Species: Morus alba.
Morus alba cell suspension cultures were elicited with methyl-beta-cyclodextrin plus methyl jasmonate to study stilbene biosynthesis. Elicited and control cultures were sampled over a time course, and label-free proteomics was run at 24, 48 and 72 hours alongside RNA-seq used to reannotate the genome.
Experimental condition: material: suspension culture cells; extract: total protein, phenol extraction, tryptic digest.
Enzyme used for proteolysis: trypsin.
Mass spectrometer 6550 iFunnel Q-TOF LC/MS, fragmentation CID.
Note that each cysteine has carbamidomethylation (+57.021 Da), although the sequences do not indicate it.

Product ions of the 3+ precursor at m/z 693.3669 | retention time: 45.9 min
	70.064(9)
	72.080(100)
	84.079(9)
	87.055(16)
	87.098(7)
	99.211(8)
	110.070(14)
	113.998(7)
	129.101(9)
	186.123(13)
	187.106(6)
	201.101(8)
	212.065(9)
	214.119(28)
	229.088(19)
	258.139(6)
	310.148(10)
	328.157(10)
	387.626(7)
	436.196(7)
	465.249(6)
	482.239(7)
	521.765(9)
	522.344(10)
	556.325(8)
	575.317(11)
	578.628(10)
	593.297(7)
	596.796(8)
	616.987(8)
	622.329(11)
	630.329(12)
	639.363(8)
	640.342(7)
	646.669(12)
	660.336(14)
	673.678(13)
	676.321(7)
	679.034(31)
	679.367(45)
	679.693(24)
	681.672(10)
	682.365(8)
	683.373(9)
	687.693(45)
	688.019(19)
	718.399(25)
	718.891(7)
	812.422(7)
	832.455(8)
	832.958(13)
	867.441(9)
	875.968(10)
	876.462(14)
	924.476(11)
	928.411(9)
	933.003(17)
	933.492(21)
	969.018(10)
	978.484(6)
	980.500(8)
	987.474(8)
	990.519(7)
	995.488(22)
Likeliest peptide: VNNSGK(carb)ASALIQHEWRPK
Estimated confidence: about even
Competing matches: n/a
What each peak is: imm(P) 70.064, imm(V) 72.080, imm(K-NH3) 84.079, imm(N) 87.055, imm(H) 110.070, y1-H2O 129.101, a2 186.123, b2 214.119, b3-H2O 310.148, b3 328.157, y7-NH3++ 482.239, y16+++ 622.329, y10++ 639.363, b13++ 682.365, prec-NH3+++ 687.693, y12++ 718.399, y14++ 832.455, y14++ 13C 832.958, y15-NH3++ 867.441, y15++ 875.968, y15++ 13C 876.462, y16-NH3++ 924.476, y16++ 933.003, y7 980.500